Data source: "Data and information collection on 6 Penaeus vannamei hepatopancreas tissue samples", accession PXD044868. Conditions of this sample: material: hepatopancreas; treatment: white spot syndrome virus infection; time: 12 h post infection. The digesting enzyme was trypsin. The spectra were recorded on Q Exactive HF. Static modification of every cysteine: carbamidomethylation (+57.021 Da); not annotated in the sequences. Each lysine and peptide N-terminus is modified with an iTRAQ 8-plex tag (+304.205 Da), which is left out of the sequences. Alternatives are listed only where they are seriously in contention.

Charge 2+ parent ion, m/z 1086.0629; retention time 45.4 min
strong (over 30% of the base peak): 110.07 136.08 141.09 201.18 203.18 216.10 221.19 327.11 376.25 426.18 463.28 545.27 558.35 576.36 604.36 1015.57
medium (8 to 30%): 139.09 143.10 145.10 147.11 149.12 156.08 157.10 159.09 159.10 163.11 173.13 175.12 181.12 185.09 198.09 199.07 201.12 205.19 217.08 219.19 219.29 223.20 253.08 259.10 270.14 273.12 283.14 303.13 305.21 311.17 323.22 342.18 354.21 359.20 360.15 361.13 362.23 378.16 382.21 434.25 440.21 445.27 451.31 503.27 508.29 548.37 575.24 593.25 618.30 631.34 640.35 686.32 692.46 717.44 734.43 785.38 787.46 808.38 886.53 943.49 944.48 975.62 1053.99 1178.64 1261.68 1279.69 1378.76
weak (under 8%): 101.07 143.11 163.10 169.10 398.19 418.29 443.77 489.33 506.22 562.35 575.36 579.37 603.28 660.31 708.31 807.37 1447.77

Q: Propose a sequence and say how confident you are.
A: ASLPGGVEYTVSLSQSGNT
Match confidence: 99%

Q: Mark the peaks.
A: [(101.07, "immonium Q"), (136.08, "immonium Y"), (216.10, "y2-18"), (217.08, "y2-17"), (259.10, "SGN internal"), (273.12, "y3-18"), (303.13, "SQS internal"), (311.17, "PGGV internal"), (360.15, "y4-18"), (361.13, "y4-17"), (376.25, "b1"), (378.16, "y4"), (440.21, "PGGVE internal"), (445.27, "b2-18"), (463.28, "b2"), (506.22, "y5"), (548.37, "a3"), (558.35, "b3-18"), (575.24, "y6-18"), (576.36, "b3"), (593.25, "y6"), (603.28, "PGGVEY internal"), (787.46, "b6"), (886.53, "b7"), (1015.57, "b8"), (1178.64, "b9"), (1261.68, "b10-18"), (1279.69, "b10"), (1378.76, "b11"), (1447.77, "b12-18")]

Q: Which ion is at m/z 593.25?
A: Ion y6 is the peak at m/z 593.25: the last 6 residues (SQSGNT), charge 1+.

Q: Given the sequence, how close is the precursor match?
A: The error is +2.4 ppm relative to the theoretical m/z of 1086.0603.

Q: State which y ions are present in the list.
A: y4, y5 and y6.

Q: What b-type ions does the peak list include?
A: b1, b2, b3, b6, b7, b8, b9, b10 and b11.